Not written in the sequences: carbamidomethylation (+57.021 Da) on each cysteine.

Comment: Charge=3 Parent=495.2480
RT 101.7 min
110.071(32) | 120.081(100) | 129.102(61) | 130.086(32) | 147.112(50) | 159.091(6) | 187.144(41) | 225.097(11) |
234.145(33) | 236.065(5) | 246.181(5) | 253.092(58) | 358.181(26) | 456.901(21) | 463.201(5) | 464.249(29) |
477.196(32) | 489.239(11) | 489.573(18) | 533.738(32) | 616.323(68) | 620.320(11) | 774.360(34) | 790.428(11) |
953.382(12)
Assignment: DHGDRDAWILASK
P(correct): 0.90
PTMs: none
Formula: C64H98N20O21
Bond coverage: 6 of 12
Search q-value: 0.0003
Protein: Protein tas (tas, Q88N98)
Protein's organism: Pseudomonas putida
Residues whose order the peaks leave open: G3-W8, L10-A11
Fragment ions: 110.071 H immonium; 129.102 y1-H2O; 130.086 y1-NH3; 147.112 y1; 159.091 W immonium; 225.097 a2; 234.145 y2; 253.092 b2; 456.901 y12+++; 477.196 b8++; 489.239 parent-H2O+++; 489.573 parent-NH3+++; 533.738 b9++; 616.323 y11++; 953.382 b8

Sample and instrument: The sample was taken from Pseudomonas putida KT2440. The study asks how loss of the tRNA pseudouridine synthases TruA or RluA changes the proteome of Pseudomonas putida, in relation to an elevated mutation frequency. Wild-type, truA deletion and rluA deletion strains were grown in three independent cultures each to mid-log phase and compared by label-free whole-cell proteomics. Sample details: strain: PaW85 (KT2440 isogenic); material: whole cells; genotype: rluA deletion; medium: M9 glucose + casamino acids; time: mid-log phase. The digestion used trypsin. These spectra were measured on LTQ Orbitrap XL.